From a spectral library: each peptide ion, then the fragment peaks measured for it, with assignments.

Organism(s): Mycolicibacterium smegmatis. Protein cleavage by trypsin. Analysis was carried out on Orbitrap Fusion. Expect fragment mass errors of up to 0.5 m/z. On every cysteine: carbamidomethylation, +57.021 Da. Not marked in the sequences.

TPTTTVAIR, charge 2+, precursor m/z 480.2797
129.15 0.399; 130.06 0.137; 143.21 0.058
147.14 0.149; 153.14 0.112; 157.05 0.251 <y1-H2O>
158.06 0.086; 159.04 0.066; 171.10 0.776 <a2>
175.11 0.406 <y1>; 181.09 0.106 <b2-H2O>; 183.16 0.087
185.14 0.455; 197.19 0.059; 199.08 0.446 <b2>
201.13 0.067; 203.13 0.068; 230.18 0.113
238.11 0.090; 240.11 0.081; 253.14 0.114
271.23 0.128 <y2-NH3 or y5-H2O^2+>; 282.18 0.110 <b3-H2O>; 288.25 0.088 <y2>
300.04 0.096 <b3>; 304.19 0.126; 312.48 0.113
333.11 0.167; 341.89 0.237; 355.21 0.077
359.28 0.300 <y3>; 363.22 0.114; 372.14 0.084
373.35 0.076; 411.79 0.175; 429.60 0.258
430.26 0.081; 446.21 0.141; 458.34 0.330 <y4>
471.46 0.239 <p-H2O^2+>; 488.26 0.068; 500.47 0.059
504.29 0.130; 545.30 0.105; 559.43 0.689 <y5>
560.31 0.152 <y5 isotope>; 609.35 0.061; 616.37 0.076
617.38 0.085; 660.48 0.952 <y6>; 661.39 0.162 <y6 isotope>
685.47 0.063; 704.40 0.207; 718.37 0.094
725.54 0.082; 743.46 0.086 <y7-H2O>; 761.49 1.000 <y7>
762.49 0.271 <y7 isotope>; 771.49 0.123; 775.43 0.356
776.47 0.059; 822.57 0.070; 846.62 0.092
858.63 0.138 <y8>
Match confidence: near certain, 99%

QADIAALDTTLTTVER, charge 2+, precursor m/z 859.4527
120.22 0.343; 129.17 0.297; 130.14 0.428
136.02 0.134; 147.11 0.246; 154.98 0.258
159.13 0.147; 169.06 0.134; 172.10 0.172 <a2>
175.07 0.489 <y1>; 183.11 0.226 <b2-NH3>; 185.12 0.201
187.10 0.137; 200.14 0.470 <b2>; 201.02 0.207
203.11 0.196; 226.10 0.138; 229.08 0.159
242.15 0.135; 260.12 0.140; 274.18 0.141
297.15 0.478 <b3-H2O>; 298.19 0.390; 300.18 0.273
315.13 0.731 <b3>; 365.24 0.266; 382.20 0.254
383.17 0.505; 386.24 0.285 <y3-NH3>; 400.21 0.223 <a4>
410.19 0.195 <b4-H2O>; 411.20 0.431 <b4-NH3>; 450.33 0.176
457.24 0.196; 478.37 0.144; 481.29 0.237 <b5-H2O>
482.23 0.448 <b5-NH3>; 499.29 0.247 <b5>; 504.36 0.139 <y4>
553.38 0.207 <b6-NH3>; 597.06 0.173; 605.38 0.213 <y5>
613.40 0.145; 698.29 0.192; 718.43 0.227 <y6>
810.38 0.134; 819.49 0.276 <y7>; 850.55 0.271 <p-H2O^2+>
920.54 0.531 <y8>; 991.42 0.137; 996.77 0.250
997.52 0.149; 1035.60 0.855 <y9>; 1036.57 0.219 <y9 isotope>
1070.53 0.185; 1148.62 0.725 <y10>; 1149.63 0.292 <y10 isotope>
1182.60 0.166; 1183.47 0.161; 1219.69 1.000 <y11>
1220.71 0.322 <y11 isotope>; 1290.74 0.980 <y12>; 1291.68 0.342 <y12 isotope>
1352.74 0.139
Match confidence: near certain, 99%

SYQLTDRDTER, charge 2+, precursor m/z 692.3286
129.11 0.254; 136.09 0.131 <Imm-Y>; 158.06 0.139 <y1-NH3>
166.84 0.083; 175.14 0.688 <y1>; 201.14 0.136
209.10 0.214; 214.10 0.079; 217.11 0.089
223.07 0.641 <a2>; 237.15 0.088; 251.05 0.197 <b2>
272.07 0.112; 283.36 0.100; 288.14 0.118
292.16 0.137; 303.18 0.154; 304.22 0.138 <y2>
316.48 0.115; 338.83 1.000 <y5^2+>; 356.42 0.090
379.14 0.157 <b3>; 384.09 0.121; 388.02 0.110
405.29 0.651 <y3>; 406.50 0.104; 432.75 0.152 <b7^2+>
474.22 0.121 <b4-H2O>; 477.49 0.129; 482.93 0.087
492.38 0.127 <b4>; 502.32 0.110; 514.35 0.109
520.28 0.133 <y4>; 541.34 0.109; 549.77 0.143
559.06 0.123; 581.86 0.211; 593.02 0.128
628.34 0.319; 639.24 0.212; 651.17 0.528
659.74 0.632; 671.09 0.393; 683.07 0.387 <p-H2O^2+>
683.88 0.337; 774.29 0.096; 790.70 0.091
864.50 0.561 <b7>; 865.58 0.131 <b7 isotope>; 875.51 0.268
876.64 0.105; 890.48 0.088; 926.45 0.079
979.49 0.572 <b8>; 988.47 0.301 <y8-NH3>; 997.52 0.086
1099.54 0.130; 1116.59 0.148 <y9-NH3>; 1117.65 0.150
1181.59 0.079 <a10>; 1209.54 0.220 <b10>; 1210.65 0.126 <b10 isotope>
1227.61 0.141
Match confidence: near certain, 99%

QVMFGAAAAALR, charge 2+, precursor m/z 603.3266
129.18 0.302; 130.13 0.311; 136.08 0.182
155.03 0.290; 157.11 0.186 <y1-H2O>; 159.11 0.773
170.22 0.162; 171.16 0.898; 173.09 0.589
175.12 0.729 <y1>; 182.13 0.368; 183.11 0.373
185.17 0.252; 187.08 0.208; 199.09 1.000
200.21 0.800; 201.16 0.288; 205.17 0.151
210.13 0.414 <b2-H2O>; 211.05 0.195; 213.21 0.167
228.14 0.333 <b2>; 239.17 0.146; 251.16 0.158
276.20 0.152; 288.16 0.189 <y2>; 341.16 0.198 <b3-H2O or y3-H2O>
342.13 0.224 <b3-NH3>; 359.26 0.237 <b3 or y3>; 371.22 0.168
421.21 0.146; 436.45 0.160; 440.86 0.172
458.29 0.254; 489.36 0.159 <b4-NH3>; 501.36 0.181 <y5>
536.06 0.156; 555.66 0.277; 571.51 0.167
572.47 0.476 <y6>; 579.53 0.235; 589.41 0.220
594.47 0.352 <p-H2O^2+>; 607.20 0.176; 643.40 0.219 <y7>
699.04 0.178; 700.48 0.968 <y8>; 701.45 0.169 <y8 isotope>
704.52 0.203; 708.41 0.280; 715.65 0.159
758.51 0.177 <b8-H2O>; 761.57 0.238; 781.33 0.143
782.38 0.156; 823.42 0.395; 847.55 0.802 <y9>
848.47 0.200 <y9 isotope>; 894.46 0.407; 895.48 0.275
978.57 0.789 <y10>; 979.56 0.251 <y10 isotope>; 1007.59 0.512
1008.56 0.356
Match confidence: near certain, 99%